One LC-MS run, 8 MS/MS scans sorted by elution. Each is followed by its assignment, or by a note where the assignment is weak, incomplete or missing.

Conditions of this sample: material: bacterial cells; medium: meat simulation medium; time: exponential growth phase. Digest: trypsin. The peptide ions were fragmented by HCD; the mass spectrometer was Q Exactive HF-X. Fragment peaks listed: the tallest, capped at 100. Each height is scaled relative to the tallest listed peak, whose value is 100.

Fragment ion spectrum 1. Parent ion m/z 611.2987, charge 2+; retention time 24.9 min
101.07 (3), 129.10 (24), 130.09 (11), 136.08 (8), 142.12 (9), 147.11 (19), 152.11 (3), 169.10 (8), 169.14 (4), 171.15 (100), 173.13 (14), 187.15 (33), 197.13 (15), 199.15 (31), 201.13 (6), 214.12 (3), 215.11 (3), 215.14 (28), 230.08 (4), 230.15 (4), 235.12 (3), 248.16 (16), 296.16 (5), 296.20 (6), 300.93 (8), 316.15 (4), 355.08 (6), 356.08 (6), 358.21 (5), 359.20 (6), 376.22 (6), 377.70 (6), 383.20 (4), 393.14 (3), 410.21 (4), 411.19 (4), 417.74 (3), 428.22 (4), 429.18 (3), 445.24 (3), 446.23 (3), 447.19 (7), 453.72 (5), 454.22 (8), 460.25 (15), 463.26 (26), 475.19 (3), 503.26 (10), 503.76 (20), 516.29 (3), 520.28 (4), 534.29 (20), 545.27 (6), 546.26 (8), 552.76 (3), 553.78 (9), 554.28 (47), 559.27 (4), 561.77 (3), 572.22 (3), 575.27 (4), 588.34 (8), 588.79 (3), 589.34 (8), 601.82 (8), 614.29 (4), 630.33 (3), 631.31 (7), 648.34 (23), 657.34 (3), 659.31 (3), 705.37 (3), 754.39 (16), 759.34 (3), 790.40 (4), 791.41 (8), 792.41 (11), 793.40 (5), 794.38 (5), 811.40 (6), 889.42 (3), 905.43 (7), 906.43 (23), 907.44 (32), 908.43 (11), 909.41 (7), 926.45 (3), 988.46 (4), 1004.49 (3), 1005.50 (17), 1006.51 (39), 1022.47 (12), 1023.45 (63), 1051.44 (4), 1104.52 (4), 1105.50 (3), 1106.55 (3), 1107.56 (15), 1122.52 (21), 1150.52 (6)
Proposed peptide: VVN(-nh3)DYNASQTK (prob. 0.65); VVNDYN(-nh3)ASQTK (prob. 0.05)
Assignments (top candidate): 147.11 y1; 248.16 y2; 376.22 y3; 463.26 y4; 534.29 y5; 648.34 y6; 811.40 y7; 1023.45 y9; 1122.52 y10; 561.77 y10++; 199.15 b2; 296.16 b3; 411.19 b4; 759.34 b7; 129.10 y1-H2O; 130.09 y1-NH3; 230.15 y2-H2O; 358.21 y3-H2O; 359.20 y3-NH3; 445.24 y4-H2O; 446.23 y4-NH3; 516.29 y5-H2O; 630.33 y6-H2O; 631.31 y6-NH3; 794.38 y7-NH3; 908.43 y8-H2O; 909.41 y8-NH3; 1104.52 y10-H2O; 1105.50 y10-NH3; 552.76 y10-H2O++; 171.15 a2; 383.20 a4; 393.14 DYN internal; 101.07 immonium Q; 136.08 immonium Y

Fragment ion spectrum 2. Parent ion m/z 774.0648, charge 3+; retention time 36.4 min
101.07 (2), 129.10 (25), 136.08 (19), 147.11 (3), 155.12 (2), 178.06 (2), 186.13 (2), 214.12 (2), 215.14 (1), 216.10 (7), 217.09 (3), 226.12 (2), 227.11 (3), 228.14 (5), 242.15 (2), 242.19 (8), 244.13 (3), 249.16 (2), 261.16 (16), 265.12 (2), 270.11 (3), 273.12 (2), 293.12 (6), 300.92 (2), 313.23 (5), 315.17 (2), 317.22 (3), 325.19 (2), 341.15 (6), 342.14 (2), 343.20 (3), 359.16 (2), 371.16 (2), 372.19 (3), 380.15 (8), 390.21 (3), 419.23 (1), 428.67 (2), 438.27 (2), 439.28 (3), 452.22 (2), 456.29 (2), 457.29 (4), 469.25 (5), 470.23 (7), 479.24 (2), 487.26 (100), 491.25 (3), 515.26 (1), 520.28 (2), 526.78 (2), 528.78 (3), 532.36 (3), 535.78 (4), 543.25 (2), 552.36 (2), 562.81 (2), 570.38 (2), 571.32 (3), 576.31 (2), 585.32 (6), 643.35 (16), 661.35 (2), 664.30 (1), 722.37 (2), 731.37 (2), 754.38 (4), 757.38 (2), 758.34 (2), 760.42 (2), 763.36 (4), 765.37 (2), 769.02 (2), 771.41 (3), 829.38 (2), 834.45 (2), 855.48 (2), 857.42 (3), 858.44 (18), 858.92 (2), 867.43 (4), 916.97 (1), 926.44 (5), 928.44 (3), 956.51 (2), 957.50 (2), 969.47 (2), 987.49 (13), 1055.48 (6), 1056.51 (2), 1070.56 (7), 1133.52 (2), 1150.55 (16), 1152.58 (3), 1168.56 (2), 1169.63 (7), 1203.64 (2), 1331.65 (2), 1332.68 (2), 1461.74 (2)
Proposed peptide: IKAPGDTTATNVYESQGVPENK via the M+1 peak (prob. 0.99)
Assignments: 147.11 y1; 261.16 y2; 390.21 y3; 487.26 y4; 244.13 y4++; 643.35 y6; 771.41 y7; 858.44 y8; 987.49 y9; 1150.55 y10; 242.19 b2; 313.23 b3; 956.51 b10; 1070.56 b11; 535.78 b11++; 1169.63 b12; 585.32 b12++; 1461.74 b14; 731.37 b14++; 867.43 b17++; 916.97 b18++; 129.10 y1-H2O; 372.19 y3-H2O; 469.25 y4-H2O; 470.23 y4-NH3; 754.38 y7-NH3; 969.47 y9-H2O; 1133.52 y10-NH3; 419.23 b9-H2O++; 526.78 b11-H2O++; 576.31 b12-H2O++; 722.37 b14-H2O++; 858.92 b17-NH3++; 186.13 NV-CO internal; 214.12 NV internal; 216.10 TN internal; 217.09 DT internal; 226.12 APG internal; 227.11 PE internal; 265.12 YE-CO internal; 270.11 PGD internal; 273.12 SQG internal; 293.12 YE internal; 315.17 TNV internal; 341.15 PEN internal; 371.16 PGDT internal; 380.15 YES internal; 543.25 PGDTTA internal; 101.07 immonium Q; 136.08 immonium Y

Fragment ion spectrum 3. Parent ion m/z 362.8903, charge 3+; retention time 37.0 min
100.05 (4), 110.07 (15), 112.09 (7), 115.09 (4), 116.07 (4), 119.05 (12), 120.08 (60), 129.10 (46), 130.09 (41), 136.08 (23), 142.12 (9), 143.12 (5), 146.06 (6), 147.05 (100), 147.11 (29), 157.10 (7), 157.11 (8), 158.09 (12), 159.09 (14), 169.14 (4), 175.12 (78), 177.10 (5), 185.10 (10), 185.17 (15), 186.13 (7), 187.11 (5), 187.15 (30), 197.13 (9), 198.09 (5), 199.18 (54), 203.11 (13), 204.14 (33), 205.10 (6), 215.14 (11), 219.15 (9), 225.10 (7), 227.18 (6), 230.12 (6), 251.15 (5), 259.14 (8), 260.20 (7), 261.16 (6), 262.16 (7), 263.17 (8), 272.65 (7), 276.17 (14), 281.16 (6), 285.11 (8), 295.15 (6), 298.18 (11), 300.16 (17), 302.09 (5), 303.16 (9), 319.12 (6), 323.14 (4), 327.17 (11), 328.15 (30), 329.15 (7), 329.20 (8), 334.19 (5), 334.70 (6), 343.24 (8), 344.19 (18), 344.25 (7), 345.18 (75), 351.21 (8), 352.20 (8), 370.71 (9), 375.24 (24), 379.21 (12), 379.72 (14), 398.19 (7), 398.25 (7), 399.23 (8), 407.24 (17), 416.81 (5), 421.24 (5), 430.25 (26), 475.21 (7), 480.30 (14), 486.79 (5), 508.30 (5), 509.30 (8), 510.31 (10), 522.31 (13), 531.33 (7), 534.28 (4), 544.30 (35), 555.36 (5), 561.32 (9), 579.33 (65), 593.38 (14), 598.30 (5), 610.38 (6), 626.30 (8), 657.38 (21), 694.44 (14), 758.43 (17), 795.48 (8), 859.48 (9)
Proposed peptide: IITTLHM(ox)LK via the M+1 peak (prob. 0.99)
Assignments: 147.11 y1; 260.20 y2; 407.24 y3; 544.30 y4; 272.65 y4++; 657.38 y5; 329.20 y5++; 758.43 y6; 379.72 y6++; 859.48 y7; 430.25 y7++; 486.79 y8++; 227.18 b2; 129.10 y1-H2O; 130.09 y1-NH3; 343.24 y3-CH4SO; 480.30 y4-CH4SO; 593.38 y5-CH4SO; 694.44 y6-CH4SO; 370.71 y6-H2O++; 795.48 y7-CH4SO; 398.25 y7-CH4SO++; 421.24 y7-H2O++; 199.18 a2; 334.19 TLH-H2O internal; 352.20 TLH internal; 398.19 LHM(ox) internal; 110.07 immonium H

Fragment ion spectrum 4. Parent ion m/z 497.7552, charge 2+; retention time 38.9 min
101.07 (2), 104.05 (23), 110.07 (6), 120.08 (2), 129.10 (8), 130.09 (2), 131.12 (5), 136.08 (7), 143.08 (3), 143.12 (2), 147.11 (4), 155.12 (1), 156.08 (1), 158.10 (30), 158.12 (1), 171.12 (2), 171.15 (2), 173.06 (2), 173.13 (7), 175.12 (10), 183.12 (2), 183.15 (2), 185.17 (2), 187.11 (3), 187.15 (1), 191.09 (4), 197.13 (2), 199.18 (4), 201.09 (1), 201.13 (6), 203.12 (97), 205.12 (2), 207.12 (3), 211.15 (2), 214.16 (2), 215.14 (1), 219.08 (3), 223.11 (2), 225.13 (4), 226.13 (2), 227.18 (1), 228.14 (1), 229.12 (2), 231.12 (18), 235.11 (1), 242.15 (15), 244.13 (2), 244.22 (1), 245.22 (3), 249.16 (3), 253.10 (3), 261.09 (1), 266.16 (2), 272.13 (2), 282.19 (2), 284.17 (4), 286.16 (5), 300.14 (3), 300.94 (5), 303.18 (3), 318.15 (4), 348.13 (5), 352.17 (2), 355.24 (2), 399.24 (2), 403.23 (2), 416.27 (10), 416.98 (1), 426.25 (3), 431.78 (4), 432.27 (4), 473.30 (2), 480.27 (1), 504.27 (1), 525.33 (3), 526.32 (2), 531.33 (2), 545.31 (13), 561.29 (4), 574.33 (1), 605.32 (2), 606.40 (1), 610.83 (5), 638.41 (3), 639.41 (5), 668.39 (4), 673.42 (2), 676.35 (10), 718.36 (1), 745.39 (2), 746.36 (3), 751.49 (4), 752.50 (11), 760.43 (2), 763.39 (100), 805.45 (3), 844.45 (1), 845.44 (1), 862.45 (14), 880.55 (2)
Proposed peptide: MVSMEIQR via the M+1 peak (prob. 0.99)
Assignments: 175.12 y1; 303.18 y2; 416.27 y3; 545.31 y4; 676.35 y5; 763.39 y6; 862.45 y7; 231.12 b2; 318.15 b3; 286.16 y2-NH3; 399.24 y3-NH3; 746.36 y6-NH3; 844.45 y7-H2O; 300.14 b3-H2O; 203.12 a2; 187.11 VS internal; 191.09 SM-CO internal; 214.16 IQ-CO internal; 219.08 SM internal; 242.15 IQ internal; 261.09 ME internal; 348.13 SME internal; 101.07 immonium Q; 104.05 immonium M

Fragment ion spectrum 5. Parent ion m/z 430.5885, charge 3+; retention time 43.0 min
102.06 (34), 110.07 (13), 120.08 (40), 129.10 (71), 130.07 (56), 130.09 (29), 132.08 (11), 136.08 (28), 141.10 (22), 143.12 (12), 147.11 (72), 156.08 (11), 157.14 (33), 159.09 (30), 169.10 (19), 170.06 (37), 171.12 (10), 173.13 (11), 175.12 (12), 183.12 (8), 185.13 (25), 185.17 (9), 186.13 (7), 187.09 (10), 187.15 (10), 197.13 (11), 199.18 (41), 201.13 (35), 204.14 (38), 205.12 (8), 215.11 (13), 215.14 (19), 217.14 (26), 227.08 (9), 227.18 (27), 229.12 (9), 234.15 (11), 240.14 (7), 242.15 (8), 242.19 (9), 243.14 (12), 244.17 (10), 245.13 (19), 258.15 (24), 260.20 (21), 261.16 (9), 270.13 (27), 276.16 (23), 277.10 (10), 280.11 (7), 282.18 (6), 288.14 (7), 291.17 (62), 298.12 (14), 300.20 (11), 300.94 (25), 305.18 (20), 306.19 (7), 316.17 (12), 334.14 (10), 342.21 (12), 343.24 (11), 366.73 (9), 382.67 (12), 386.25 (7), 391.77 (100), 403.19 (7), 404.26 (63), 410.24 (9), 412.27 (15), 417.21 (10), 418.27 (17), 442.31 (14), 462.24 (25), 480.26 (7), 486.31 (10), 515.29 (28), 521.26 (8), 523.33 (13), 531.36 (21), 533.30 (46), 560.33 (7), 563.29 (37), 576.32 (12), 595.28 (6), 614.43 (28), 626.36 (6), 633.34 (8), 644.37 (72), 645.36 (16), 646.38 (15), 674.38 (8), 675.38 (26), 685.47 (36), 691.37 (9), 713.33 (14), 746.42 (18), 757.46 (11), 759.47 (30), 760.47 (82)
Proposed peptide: KLTVSDLELSGK (prob. 0.99)
Assignments: 147.11 y1; 204.14 y2; 291.17 y3; 404.26 y4; 533.30 y5; 646.38 y6; 242.19 b2; 343.24 b3; 442.31 b4; 644.37 b6; 757.46 b7; 129.10 y1-H2O; 130.09 y1-NH3; 186.13 y2-H2O; 386.25 y4-H2O; 515.29 y5-H2O; 258.15 y5-H2O++; 626.36 b6-H2O; 403.19 TVSD internal; 102.06 immonium E

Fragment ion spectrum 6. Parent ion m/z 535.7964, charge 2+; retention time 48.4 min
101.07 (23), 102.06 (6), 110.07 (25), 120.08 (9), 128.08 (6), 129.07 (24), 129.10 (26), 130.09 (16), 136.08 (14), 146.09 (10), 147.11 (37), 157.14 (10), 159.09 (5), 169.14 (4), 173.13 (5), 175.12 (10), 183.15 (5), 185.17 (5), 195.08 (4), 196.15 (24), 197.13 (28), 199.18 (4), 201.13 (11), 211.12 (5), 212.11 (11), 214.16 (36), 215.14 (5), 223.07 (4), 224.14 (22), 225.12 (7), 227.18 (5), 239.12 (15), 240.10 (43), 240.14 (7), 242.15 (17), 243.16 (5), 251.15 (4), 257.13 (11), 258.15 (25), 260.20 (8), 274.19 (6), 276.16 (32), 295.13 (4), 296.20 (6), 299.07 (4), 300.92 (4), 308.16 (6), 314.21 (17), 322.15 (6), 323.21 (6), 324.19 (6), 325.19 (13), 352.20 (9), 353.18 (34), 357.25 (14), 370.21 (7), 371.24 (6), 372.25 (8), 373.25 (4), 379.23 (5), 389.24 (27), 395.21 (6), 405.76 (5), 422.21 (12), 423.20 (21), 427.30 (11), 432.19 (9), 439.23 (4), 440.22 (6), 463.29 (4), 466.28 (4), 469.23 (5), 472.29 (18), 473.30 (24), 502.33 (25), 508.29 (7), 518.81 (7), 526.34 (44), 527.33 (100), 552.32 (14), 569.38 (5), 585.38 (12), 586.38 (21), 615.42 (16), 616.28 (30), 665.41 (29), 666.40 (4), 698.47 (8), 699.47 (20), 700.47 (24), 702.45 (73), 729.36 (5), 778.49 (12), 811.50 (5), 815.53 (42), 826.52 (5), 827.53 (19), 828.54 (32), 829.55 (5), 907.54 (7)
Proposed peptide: QIVIPSHFE via the M+1 peak (prob. 0.65)
Assignments: 295.13 y2; 432.19 y3; 616.28 y5; 729.36 y6; 242.15 b2; 224.14 b2-H2O; 225.12 b2-NH3; 323.21 b3-H2O; 324.19 b3-NH3; 379.23 b7-H2O++; 101.07 a1; 214.16 a2; 102.06 immonium E; 110.07 immonium H; 120.08 immonium F

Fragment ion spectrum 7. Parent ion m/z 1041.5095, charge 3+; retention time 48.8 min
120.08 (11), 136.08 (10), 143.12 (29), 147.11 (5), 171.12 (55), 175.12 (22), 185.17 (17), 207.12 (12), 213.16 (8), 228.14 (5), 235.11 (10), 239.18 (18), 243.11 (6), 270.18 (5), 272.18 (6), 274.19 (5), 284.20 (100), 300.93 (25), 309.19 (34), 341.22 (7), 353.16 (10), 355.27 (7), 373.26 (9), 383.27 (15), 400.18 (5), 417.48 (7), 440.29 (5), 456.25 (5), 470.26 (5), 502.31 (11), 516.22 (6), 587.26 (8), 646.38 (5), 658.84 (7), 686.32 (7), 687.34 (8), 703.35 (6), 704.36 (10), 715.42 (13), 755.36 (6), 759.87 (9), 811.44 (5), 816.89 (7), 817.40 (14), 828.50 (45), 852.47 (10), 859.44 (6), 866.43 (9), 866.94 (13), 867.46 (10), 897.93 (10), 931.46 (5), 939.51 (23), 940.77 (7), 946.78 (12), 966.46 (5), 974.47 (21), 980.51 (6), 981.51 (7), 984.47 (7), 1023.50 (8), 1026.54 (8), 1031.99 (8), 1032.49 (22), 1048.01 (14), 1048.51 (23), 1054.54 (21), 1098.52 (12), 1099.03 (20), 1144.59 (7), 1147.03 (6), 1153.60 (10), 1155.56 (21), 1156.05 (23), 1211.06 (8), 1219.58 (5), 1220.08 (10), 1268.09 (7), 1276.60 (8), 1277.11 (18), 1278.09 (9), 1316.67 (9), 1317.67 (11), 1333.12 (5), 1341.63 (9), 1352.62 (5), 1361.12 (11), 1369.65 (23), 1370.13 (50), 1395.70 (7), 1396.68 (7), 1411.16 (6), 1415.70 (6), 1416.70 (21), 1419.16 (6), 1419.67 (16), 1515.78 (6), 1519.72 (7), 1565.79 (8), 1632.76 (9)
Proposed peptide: AVIVGENQN(deam)TFSEVNSDYVDSHNVEVVR via the M+1 peak (prob. 0.65); AVIVGEN(deam)QNTFSEVNSDYVDSHNVEVVR via the M+1 peak (prob. 0.15); AVIVGENQNTFSEVNSDYVDSHNVEVVR via the M+2 peak (prob. 0.10)
Assignments (top candidate): 175.12 y1; 274.19 y2; 373.26 y3; 502.31 y4; 715.42 y6; 852.47 y7; 939.51 y8; 470.26 y8++; 1054.54 y9; 1153.60 y10; 1316.67 y11; 658.84 y11++; 759.87 y13++; 1632.76 y14; 816.89 y14++; 866.43 y15++; 974.47 y17++; 1048.01 y18++; 1098.52 y19++; 1156.05 y20++; 1220.08 y21++; 1277.11 y22++; 1341.63 y23++; 1370.13 y24++; 1419.67 y25++; 946.78 y25+++; 984.47 y26+++; 171.12 b2; 284.20 b3; 383.27 b4; 440.29 b5; 811.44 b8; 1147.03 y20-H2O++; 1211.06 y21-H2O++; 1268.09 y22-H2O++; 1333.12 y23-NH3++; 1361.12 y24-H2O++; 1411.16 y25-NH3++; 143.12 a2; 355.27 a4; 185.17 VI-CO internal; 207.12 FS-CO internal; 213.16 VI internal; 235.11 FS internal; 243.11 NQ internal; 270.18 IVG internal; 120.08 immonium F; 136.08 immonium Y; 817.40 y14++ iso1; 1048.51 y18++ iso1; 1099.03 y19++ iso1; 1317.67 y11 iso1

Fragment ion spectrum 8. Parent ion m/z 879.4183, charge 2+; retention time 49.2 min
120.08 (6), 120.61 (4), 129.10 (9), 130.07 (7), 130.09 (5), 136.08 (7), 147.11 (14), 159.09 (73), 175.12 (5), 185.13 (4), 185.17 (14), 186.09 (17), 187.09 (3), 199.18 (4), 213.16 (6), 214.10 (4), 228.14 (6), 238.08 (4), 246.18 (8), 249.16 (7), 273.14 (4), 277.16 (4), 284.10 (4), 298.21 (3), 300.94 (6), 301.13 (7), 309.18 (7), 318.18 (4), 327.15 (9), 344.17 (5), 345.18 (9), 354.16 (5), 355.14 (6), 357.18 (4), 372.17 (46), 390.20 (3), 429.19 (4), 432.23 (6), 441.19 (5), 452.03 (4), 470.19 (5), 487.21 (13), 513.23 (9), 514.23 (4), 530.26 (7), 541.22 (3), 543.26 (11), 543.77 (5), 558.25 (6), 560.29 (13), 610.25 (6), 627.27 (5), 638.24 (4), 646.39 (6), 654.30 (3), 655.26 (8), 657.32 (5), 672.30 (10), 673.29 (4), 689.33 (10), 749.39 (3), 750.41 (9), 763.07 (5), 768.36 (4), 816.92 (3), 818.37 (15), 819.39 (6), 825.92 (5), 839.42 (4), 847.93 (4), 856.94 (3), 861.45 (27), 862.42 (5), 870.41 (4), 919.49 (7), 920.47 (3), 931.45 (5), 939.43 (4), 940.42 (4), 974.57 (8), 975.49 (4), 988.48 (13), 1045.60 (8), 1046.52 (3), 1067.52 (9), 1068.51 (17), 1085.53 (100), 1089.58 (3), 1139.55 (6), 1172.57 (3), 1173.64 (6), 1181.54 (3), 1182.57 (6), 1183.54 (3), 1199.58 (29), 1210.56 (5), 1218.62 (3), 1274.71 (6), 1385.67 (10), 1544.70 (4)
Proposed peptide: ANWWNPGIEEGANGNK via the M+1 peak (prob. 0.99)
Assignments: 147.11 y1; 318.18 y3; 432.23 y4; 560.29 y6; 689.33 y7; 818.37 y8; 931.45 y9; 988.48 y10; 1085.53 y11; 1199.58 y12; 1385.67 y13; 186.09 b2; 372.17 b3; 558.25 b4; 672.30 b5; 1068.51 b9; 129.10 y1-H2O; 130.09 y1-NH3; 543.26 y6-NH3; 1067.52 y11-H2O; 354.16 b3-H2O; 355.14 b3-NH3; 541.22 b4-NH3; 655.26 b5-NH3; 344.17 a3; 530.26 a4; 870.41 precursor-NH3++; 273.14 NW-CO internal; 301.13 NW internal; 487.21 NWW internal; 159.09 immonium W